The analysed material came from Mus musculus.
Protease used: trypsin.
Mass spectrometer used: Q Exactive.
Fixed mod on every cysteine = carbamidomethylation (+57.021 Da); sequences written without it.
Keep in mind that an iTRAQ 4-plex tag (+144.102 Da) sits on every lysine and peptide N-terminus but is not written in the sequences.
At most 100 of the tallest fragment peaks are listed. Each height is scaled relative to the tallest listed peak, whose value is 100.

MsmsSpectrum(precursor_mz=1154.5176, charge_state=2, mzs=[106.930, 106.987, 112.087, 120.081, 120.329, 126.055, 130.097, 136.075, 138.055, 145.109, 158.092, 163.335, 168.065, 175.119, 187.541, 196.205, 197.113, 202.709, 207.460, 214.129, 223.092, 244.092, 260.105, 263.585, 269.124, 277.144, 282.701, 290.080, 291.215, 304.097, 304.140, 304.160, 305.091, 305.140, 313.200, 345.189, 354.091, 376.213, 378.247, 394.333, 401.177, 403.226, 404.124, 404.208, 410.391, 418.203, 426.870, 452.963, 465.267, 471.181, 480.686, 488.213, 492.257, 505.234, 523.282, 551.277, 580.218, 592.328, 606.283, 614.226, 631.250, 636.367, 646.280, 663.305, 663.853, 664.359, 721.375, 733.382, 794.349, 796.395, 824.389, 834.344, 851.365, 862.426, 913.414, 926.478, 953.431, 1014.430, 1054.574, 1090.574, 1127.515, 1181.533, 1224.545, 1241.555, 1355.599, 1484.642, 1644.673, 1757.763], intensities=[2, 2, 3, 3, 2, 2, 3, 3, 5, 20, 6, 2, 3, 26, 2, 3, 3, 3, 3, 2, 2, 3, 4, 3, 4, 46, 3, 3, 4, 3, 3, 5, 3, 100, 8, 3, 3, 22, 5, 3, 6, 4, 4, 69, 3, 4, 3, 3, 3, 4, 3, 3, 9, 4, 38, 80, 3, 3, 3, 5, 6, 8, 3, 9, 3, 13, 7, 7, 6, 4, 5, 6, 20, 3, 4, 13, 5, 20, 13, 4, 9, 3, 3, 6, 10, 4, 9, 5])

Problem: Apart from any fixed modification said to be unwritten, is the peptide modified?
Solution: Nope.

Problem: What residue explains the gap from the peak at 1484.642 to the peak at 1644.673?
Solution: Gap: 160.031 | Match: cysteine (C) with carbamidomethylation | Residue mass: 160.031

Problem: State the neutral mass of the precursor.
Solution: (m/z − 1.00728) × 2 = 2307.021 Da.

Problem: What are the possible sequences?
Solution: CVFICENNLYGMGTSNER
Reliability: 99%
Next best: none close

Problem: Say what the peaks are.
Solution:
112.087	immonium R-17
120.081	immonium F
136.075	immonium Y
145.109	whole tag
158.092	y1-17
175.119	y1
244.092	internal-EN
277.144	a1
290.080	internal-CE
304.160	y2
305.140	b1
376.213	a2
401.177	y3-17
404.124	internal-CEN
404.208	b2
418.203	y3
488.213	y4-17
505.234	y4
523.282	a3
551.277	b3
606.283	y5
636.367	a4
646.280	y6-17
663.305	y6
664.359	b4
794.349	y7
796.395	a5
824.389	b5
834.344	y8-17
851.365	y8
953.431	b6
1014.430	y9
1127.515	y10
1241.555	y11
1355.599	y12
1484.642	y13
1644.673	y14
1757.763	y15

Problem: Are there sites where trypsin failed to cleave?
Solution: No site was missed.

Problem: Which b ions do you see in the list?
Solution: b1, b2, b3, b4, b5 and b6.